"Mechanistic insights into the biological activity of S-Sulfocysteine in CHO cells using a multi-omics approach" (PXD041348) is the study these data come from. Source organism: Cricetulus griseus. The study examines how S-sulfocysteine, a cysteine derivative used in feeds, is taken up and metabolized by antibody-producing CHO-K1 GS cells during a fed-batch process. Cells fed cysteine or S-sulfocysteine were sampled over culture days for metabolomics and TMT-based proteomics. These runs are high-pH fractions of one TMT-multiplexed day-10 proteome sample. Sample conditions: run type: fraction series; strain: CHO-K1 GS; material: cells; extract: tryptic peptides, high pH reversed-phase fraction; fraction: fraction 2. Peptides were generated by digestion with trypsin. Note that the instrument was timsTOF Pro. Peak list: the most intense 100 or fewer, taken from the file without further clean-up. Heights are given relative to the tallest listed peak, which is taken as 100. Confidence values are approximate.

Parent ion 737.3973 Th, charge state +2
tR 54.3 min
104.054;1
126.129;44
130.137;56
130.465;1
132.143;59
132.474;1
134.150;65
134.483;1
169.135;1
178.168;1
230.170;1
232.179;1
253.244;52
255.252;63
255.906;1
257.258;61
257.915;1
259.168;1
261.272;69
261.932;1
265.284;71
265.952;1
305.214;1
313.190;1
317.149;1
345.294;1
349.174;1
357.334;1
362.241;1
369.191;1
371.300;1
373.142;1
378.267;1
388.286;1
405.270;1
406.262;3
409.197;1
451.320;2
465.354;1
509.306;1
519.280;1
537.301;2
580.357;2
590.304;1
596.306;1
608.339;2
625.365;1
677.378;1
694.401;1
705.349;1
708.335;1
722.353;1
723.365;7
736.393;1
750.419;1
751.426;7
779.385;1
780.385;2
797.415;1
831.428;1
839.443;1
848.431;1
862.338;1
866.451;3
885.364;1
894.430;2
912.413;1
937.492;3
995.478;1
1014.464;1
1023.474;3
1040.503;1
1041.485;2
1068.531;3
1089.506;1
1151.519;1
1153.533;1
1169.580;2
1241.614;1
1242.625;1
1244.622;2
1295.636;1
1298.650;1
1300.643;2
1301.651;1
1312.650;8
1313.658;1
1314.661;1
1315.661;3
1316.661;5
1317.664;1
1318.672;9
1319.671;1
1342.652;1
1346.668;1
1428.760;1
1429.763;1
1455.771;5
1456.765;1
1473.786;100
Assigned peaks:
mz,ion
451.320,y1 +K[TMTpro]
580.357,y2 +E
694.401,y3 +N
751.426,y4 +G
866.451,y5 +D
937.492,y6 +A
1068.531,y7 +M
406.262,b1 +[TMTpro]-T
537.301,b2 +M
608.339,b3 +A
723.365,b4 +D
780.385,b5 +G
894.430,b6 +N
1023.474,b7 +E
677.378,y3-NH3
705.349,b4-H2O
378.267,a1
509.306,a2
995.478,a7
1473.786,precursor
104.054,immonium M
305.214,whole tag
126.129,reporter
130.137,reporter
132.143,reporter
134.150,reporter
Possible identities:
  [TMTpro]-TMADGNEK[TMTpro] 0.90
PTMs: a TMTpro tag on the N-terminus and a TMTpro tag on K8 | Matched intensity: 49% | Cleavages seen: 7 of 7 | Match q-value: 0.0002 | Neutral mass: 1472.780 Da